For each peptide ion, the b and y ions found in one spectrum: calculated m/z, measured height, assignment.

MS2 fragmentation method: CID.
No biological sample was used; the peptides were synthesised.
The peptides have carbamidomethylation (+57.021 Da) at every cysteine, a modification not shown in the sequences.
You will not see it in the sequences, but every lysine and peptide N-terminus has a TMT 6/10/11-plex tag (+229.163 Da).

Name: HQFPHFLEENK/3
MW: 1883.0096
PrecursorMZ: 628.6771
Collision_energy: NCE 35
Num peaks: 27
248.147 16 b2++
321.682 5 b3++
367.229 10 b1
370.208 3 b4++
376.276 29 y1
438.738 94 b5++
490.319 39 y2
495.288 23 b2
504.782 7 y6++
512.272 100 b6++
568.814 32 b7++
573.311 8 y7++
621.838 14 y8++
633.335 11 b8++
642.356 64 b3
695.372 3 y9++
697.856 33 b9++
739.409 2 b4
748.404 60 y4
754.878 28 b10++
759.401 3 y10++
861.488 51 y5
876.468 18 b5
1008.556 22 y6
1023.536 1 b6
1145.615 2 y7
1242.668 1 y8

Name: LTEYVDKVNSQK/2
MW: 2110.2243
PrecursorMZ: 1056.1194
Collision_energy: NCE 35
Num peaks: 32
343.254 7 b1
376.276 9 y1
444.302 6 b2
504.334 4 y2
573.345 24 b3
581.371 58 y6++
591.366 12 y3
638.885 3 y7++
654.384 2 b7++
688.419 8 y8++
703.918 3 b8++
705.409 26 y4
736.408 21 b4
760.940 5 b9++
769.951 19 y9++
804.478 19 y5
834.472 5 y10++
835.476 16 b5
868.485 11 b11++
884.996 21 y11++
950.503 100 b6
1161.736 94 y6
1276.763 26 y7
1307.761 18 b7
1375.831 11 y8
1406.830 18 b8
1520.872 13 b9
1538.894 18 y9
1607.905 3 b10
1667.937 5 y10
1735.963 9 b11
1768.984 10 y11

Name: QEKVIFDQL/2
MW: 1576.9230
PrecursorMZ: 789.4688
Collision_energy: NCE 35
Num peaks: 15
358.229 2 b1
472.302 9 b4++
487.271 3 b2
528.845 17 b5++
602.379 13 b6++
610.858 1 y8++
659.892 100 b7++
723.922 34 b8++
844.529 2 b3
943.598 4 b4
1056.682 4 b5
1091.666 4 y7
1203.750 2 b6
1220.709 2 y8
1318.777 2 b7

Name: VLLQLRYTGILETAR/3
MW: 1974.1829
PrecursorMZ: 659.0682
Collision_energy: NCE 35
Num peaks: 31
246.156 1 y2
329.239 13 b1
347.204 18 y3
430.745 1 y8++
442.323 17 b2
476.246 7 y4
476.829 22 b6++
512.277 2 y9++
555.407 20 b3
558.361 8 b7++
589.330 16 y5
590.328 10 y10++
608.884 9 b8++
637.395 29 b9++
646.870 5 y11++
683.465 30 b4
693.937 53 b10++
702.414 9 y6
710.899 6 y12++
750.479 50 b11++
759.436 25 y7
767.441 16 y13++
796.549 10 b5
815.000 100 b12++
823.983 42 y14++
860.484 18 y8
865.524 25 b13++
901.043 16 b14++
1023.547 21 y9
1273.783 2 b9
1386.867 1 b10

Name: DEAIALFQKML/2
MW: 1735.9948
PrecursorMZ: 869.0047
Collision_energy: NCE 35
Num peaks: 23
263.142 3 y2
345.197 15 b1
448.267 1 y5++
474.240 25 b2
540.328 3 y7++
545.277 29 b3
596.870 1 y8++
620.400 14 y3
658.361 36 b4
696.910 5 y10++
729.398 57 b5
737.937 91 b9++
748.459 26 y4
803.457 100 b10++
842.482 44 b6
895.527 37 y5
989.551 13 b7
1008.611 35 y6
1079.648 47 y7
1117.609 7 b8
1192.733 9 y8
1263.770 17 y9
1392.812 8 y10

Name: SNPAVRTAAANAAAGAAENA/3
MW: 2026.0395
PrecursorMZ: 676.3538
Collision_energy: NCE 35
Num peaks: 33
204.098 2 y2
333.140 3 y3
404.178 7 y4
427.756 3 b6++
431.245 1 b2
475.215 6 y5
478.280 1 b7++
513.798 15 b8++
528.298 1 b3
532.236 10 y6
549.317 9 b9++
584.835 17 b10++
599.335 3 b4
603.273 15 y7
641.857 14 b11++
665.329 8 y15++
698.403 2 b5
712.894 68 b13++
714.863 3 y16++
745.348 3 y9
748.413 76 b14++
750.382 2 y17++
776.923 17 b15++
798.908 2 y18++
812.442 100 b16++
847.960 53 b17++
854.505 1 b6
855.930 2 y19++
859.390 3 y10
912.482 56 b18++
930.428 2 y11
969.503 2 b19++
1001.465 2 y12